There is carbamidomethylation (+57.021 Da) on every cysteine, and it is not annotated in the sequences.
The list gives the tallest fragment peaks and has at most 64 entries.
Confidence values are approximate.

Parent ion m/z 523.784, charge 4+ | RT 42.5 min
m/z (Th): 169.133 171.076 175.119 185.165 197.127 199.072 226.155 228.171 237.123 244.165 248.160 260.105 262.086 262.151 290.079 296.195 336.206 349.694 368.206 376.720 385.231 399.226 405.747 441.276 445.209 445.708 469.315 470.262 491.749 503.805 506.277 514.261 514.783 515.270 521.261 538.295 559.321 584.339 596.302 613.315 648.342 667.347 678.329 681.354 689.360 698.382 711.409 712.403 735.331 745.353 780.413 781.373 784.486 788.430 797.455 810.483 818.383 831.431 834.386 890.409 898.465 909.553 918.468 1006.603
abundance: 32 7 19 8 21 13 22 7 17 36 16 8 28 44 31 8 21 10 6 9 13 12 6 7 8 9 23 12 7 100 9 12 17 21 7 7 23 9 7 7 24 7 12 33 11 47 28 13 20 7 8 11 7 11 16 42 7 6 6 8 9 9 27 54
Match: VKELNNVCEPVVNQPKPK - 99%
Modifications: only the fixed ones | Elemental formula: C91H154N26O28S | Monoisotopic mass: 2091.1147 Da | Backbone bonds with an ion: 10 of 17 | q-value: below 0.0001 | Precursor neutral mass: 2091.107 Da | Stretches of unproven order: V1-K2, E3-N5, C8-E9, N13-Q14, P15-K16, P17-K18
Fragment assignments: 169.133 is int. PV-CO | 197.127 is int. PV | 226.155 is y2-H2O | 228.171 is b2 | 244.165 is y2 | 260.105 is int. VC | 262.086 is int. CE-CO | 290.079 is int. CE | 296.195 is int. PVV | 336.206 is y9+++ | 349.694 is b6++ | 399.226 is b7++ | 405.747 is y7++ | 469.315 is y4 | 503.805 is y9++ | 538.295 is int. PVVNQ | 559.321 is y10-H2O++ | 584.339 is b5 | 648.342 is y11++ | 681.354 is b6-NH3 | 689.360 is y12-NH3++ | 698.382 is b6 | 711.409 is y6 | 780.413 is b7-NH3 | 797.455 is b7 | 810.483 is y7 | 909.553 is y8 | 1006.603 is y9

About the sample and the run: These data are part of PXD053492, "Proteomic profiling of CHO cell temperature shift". Sample from Cricetulus griseus. Sample details: strain: CHO-K1 (monoclonal antibody producing); material: cells; medium: SFM-II; treatment: temperature shift to 31 °C. Proteins were proteolysed with trypsin. Acquired on Orbitrap Eclipse with HCD.